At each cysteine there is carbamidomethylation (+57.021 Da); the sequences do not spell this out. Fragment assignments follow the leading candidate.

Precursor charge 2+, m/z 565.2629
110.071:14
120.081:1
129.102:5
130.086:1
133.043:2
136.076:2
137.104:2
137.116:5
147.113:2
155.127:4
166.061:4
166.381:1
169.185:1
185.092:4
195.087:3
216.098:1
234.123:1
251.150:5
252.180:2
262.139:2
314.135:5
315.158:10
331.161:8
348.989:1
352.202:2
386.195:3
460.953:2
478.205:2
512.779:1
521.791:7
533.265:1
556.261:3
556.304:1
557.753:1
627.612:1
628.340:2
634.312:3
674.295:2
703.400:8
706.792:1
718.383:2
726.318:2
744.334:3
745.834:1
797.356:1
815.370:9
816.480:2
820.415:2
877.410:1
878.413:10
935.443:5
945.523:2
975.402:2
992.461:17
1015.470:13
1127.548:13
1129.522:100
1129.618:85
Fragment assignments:
- p, 1129.52
- y9, 992.46
- imm(H), 110.07
- y2, 315.16
- b8, 815.37
- y1-H2O, 137.12
- y8, 935.44
- y1, 155.13
- p-H2O++, 556.26
- y3, 386.20
- b2, 195.09
- y5, 634.31
- b7, 744.33
- y7, 820.42
- imm(C(cam)), 133.04
- b7-H2O, 726.32
- b5-H2O, 478.21
- b9, 975.40
- y4, 533.27
- b8-H2O, 797.36
- imm(F), 120.08
Candidates: {"HGDSVTFACK[+8.0142]": "99%"}
Monoisotopic mass: 1128.5113 Da
Precursor error: -0.1 ppm
Matched intensity: 48%
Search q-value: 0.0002
From protein: Complement receptor type 2 (CR2, P20023)
Residues: 110-119
Protein's organism: Homo sapiens
Residues the ladder does not order: S4-V5

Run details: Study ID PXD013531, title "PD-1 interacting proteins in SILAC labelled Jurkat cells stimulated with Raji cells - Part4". Sample origin: Homo sapiens. Conditions of this sample: strain: Jurkat T cells with heavy-labelled Raji B cells; material: PD-1-OST affinity-purified complexes from cell lysate; extract: Strep-Tactin affinity purification. Enzyme used for proteolysis: trypsin. The experiment used Orbitrap Fusion Lumos as its mass spectrometer. Processing: isotope clusters collapsed and converted to charge 1; other peaks left as measured.